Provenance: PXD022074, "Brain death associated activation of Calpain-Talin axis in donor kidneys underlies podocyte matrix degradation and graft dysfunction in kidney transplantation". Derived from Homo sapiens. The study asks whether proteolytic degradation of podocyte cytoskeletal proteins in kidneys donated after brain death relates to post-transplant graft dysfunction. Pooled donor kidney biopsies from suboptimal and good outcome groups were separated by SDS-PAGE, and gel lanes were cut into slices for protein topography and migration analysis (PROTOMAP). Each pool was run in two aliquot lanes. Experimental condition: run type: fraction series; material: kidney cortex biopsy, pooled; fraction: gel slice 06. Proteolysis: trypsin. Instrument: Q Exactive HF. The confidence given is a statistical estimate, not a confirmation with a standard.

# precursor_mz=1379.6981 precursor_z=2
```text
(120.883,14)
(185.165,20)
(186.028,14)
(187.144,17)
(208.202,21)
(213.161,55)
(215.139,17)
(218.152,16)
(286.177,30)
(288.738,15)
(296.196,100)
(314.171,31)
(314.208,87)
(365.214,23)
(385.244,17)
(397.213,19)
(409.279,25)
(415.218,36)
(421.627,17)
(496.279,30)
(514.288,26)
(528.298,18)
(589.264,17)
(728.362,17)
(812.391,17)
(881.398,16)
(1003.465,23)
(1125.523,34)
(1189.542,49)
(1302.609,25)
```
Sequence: IVTIAEPFNTELQLWQM[Oxidation]ESFFAK (probable, 90%)
Formula: C129H192N28O37S
Error: +3.4 ppm
Share of listed intensity explained: 72%
Bond coverage: 8 of 22
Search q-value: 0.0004
Taxon: Homo sapiens
Observed mass: 2757.382 Da
Order not fixed by the main ion series: I1-V2, I4-Q13, Q16-M17, E18-F20, A22-K23
Annotation: 218.152 (y2), 365.214 (y3), 728.362 (y6), 1003.465 (y8), 1189.542 (y9), 1302.609 (y10), 213.161 (b2), 314.208 (b3), 296.196 (b3-H2O), 409.279 (b4-H2O), 185.165 (a2), 187.144 (int. TI-CO), 215.139 (int. TI), 286.177 (int. TIA), 314.171 (int. IAE), 385.244 (int. VTIA), 415.218 (int. TIAE), 589.264 (int. PFNTE)